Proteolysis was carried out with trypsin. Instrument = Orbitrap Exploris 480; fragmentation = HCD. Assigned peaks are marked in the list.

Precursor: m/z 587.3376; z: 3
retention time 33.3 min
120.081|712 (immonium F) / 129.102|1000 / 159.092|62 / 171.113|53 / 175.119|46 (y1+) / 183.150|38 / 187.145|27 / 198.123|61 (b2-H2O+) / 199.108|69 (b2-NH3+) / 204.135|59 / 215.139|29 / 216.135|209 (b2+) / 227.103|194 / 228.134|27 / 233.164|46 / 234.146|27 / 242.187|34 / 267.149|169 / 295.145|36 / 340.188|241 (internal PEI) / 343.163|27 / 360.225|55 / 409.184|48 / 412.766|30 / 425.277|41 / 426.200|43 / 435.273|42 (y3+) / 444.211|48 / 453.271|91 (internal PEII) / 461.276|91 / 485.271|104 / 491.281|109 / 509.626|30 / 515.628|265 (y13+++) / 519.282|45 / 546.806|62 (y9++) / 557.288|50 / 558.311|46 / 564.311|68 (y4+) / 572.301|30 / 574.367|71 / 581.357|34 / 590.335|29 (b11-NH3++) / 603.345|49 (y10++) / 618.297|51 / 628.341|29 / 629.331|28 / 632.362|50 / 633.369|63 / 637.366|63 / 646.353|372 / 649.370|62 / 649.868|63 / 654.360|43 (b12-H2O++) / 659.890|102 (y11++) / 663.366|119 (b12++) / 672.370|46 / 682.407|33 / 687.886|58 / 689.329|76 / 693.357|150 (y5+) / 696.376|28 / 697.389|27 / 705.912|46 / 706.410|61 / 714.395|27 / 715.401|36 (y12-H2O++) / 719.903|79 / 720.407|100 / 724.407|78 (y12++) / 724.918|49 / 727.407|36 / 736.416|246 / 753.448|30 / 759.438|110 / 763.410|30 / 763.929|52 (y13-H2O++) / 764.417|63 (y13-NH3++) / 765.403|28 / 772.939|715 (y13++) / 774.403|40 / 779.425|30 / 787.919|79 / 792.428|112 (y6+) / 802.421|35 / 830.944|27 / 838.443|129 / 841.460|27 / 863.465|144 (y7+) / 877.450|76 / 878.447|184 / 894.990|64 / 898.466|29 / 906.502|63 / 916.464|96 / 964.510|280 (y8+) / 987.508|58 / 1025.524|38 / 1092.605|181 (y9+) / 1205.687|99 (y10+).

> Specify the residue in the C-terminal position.
Arginine, written R.

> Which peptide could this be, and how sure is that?
SKPEIIKTAVEEFIR 99%
Probable co-eluting peptide: AGLKDPNKPIGSFIFLGQTGVGK, charge 4, m/z 586.83; its peaks: y2+ 204.135, y4+ 360.225, b5+ 485.271, y7+ 646.353, y8+ 759.438, y9+ 906.502